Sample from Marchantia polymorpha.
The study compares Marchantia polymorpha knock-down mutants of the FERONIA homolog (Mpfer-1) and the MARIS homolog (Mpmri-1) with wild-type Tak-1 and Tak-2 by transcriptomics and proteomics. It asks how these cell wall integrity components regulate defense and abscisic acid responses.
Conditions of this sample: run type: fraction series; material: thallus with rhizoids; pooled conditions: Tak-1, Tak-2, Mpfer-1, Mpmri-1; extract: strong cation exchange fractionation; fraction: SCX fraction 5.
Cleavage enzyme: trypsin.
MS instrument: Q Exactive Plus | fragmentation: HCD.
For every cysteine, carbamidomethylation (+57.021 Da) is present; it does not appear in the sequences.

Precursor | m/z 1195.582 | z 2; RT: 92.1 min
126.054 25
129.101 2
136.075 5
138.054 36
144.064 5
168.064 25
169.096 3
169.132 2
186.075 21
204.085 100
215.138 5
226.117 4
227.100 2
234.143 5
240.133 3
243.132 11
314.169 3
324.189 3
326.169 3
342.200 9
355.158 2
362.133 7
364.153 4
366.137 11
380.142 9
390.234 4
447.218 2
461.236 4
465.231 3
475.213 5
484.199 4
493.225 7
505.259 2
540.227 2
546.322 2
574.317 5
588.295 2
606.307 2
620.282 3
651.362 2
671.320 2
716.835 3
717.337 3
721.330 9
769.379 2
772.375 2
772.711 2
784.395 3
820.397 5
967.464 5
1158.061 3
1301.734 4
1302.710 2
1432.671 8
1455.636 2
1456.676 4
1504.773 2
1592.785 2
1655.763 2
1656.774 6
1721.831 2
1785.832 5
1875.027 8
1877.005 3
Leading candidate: ESYLIESLNM(ox)NLFVTDDGVSK (0.90)
Modifications: oxidation on M10; Molecular formula: C104H164N24O38S; Calculated monoisotopic mass: 2389.1359 Da; Taxon: Marchantia polymorpha
Matched peaks: 234.143 y2, 390.234 y4, 505.259 y5, 620.282 y6, 721.330 y7, 820.397 y8, 967.464 y9, 671.320 y12++, 380.142 b3, 493.225 b4, 606.307 b5, 129.101 y1-H2O, 362.133 b3-H2O, 475.213 b4-H2O, 588.295 b5-H2O, 717.337 b6-H2O, 465.231 a4, 136.075 immonium Y